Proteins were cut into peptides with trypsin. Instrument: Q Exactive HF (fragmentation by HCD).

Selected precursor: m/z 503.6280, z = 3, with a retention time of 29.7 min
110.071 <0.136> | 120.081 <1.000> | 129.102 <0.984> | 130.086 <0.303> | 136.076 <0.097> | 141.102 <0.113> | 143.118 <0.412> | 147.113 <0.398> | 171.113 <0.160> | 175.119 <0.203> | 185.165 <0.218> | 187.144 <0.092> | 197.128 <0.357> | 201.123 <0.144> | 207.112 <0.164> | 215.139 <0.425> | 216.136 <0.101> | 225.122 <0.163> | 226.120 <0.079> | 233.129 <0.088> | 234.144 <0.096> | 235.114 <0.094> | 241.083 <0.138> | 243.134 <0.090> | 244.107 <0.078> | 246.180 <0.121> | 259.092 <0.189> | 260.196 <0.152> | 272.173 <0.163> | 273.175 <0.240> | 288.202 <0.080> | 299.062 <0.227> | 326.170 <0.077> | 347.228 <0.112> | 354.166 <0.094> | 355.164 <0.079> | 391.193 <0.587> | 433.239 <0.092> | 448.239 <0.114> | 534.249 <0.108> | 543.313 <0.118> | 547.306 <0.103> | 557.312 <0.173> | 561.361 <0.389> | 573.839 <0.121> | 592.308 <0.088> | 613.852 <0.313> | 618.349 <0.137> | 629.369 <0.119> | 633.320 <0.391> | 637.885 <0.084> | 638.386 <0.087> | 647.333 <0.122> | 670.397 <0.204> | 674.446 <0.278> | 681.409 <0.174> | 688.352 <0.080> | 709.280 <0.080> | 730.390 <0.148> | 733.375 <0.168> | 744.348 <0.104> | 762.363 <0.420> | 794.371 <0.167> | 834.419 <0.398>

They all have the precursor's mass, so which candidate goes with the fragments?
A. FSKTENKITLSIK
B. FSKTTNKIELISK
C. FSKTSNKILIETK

FSKTENKITLSIK, option A. Per candidate, the matched b and y ions number 9 for A, 6 for B and 4 for C.

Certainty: 99%
Annotation:
| m/z | ion |
|---|---|
| 120.081 | imm. F |
| 129.102 | y1-H2O |
| 130.086 | y1-NH3 |
| 147.113 | y1 |
| 207.112 | a2 |
| 260.196 | y2 |
| 347.228 | y3 |
| 354.166 | b6 2+ |
| 561.361 | y5 |
| 573.839 | y10 2+ |
| 629.369 | y11-NH3 2+ |
| 637.885 | y11 2+ |
| 638.386 | y11 2+ M+1 |
| 674.446 | y6 |
| 681.409 | y12 2+ |
Probably co-isolated: AVTDAVSDVK (2+, m/z 502.77): b2 171.113, y2 246.180, y4 448.239, y5 547.306, y6 618.349, y7 733.375, y8 834.419